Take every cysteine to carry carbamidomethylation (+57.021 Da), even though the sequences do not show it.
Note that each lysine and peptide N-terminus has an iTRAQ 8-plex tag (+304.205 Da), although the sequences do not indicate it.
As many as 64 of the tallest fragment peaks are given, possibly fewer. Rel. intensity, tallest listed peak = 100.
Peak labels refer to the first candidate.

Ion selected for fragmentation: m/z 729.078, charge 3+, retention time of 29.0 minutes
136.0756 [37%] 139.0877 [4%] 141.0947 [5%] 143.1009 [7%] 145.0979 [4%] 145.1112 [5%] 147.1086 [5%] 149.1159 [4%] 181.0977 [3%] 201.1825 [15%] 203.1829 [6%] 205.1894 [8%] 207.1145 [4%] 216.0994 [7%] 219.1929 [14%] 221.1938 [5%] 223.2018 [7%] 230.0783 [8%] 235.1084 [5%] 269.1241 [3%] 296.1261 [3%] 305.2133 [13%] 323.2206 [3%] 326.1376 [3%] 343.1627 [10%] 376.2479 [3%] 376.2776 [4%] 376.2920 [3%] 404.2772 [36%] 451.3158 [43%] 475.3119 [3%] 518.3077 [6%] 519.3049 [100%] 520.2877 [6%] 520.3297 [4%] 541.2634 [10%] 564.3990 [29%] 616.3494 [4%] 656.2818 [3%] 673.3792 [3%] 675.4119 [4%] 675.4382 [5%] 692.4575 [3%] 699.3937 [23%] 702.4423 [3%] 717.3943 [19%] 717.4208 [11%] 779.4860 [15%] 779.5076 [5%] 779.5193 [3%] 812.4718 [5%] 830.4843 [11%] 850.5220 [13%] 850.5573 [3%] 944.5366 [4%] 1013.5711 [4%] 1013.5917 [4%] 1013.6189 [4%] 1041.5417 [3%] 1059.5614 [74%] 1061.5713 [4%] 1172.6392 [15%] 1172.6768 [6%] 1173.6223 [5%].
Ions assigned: {"y1": 451.3158, "y2": 564.3990, "y3": 692.4575, "y4": 779.4860, "y5": 850.5220, "y6": 1013.5917, "b1": 404.2772, "b2": 519.3049, "b3": 616.3494, "b4": 717.4208, "b5": 830.4843, "b6": 944.5366, "b7": 1059.5614, "b8": 1172.6392, "y3-NH3": 675.4382, "b4-H2O": 699.3937, "b5-H2O": 812.4718, "b7-H2O": 1041.5417, "a1": 376.2920, "int(YA)": 235.1084, "immonium Y": 136.0756, "tag ion": 305.2133}
Best hit: VDPTLNDLYASQLK
ID confidence: 99%
Modified residues: only the fixed ones | Elemental formula: C84[13C]14H161N23[15N]2O30 | Calculated mass: 2184.2252 Da | Share of listed intensity explained: 66% | Cleavages seen: 13 of 13

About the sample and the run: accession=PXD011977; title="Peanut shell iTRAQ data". The biological material was derived from Arachis hypogaea. Recorded for this sample: run type: fraction series; material: shell; extract: high-pH reversed-phase peptide fraction; itraq channels: mixed treatment conditions. The proteins were cleaved with trypsin. The experiment used TripleTOF 5600 as its mass spectrometer.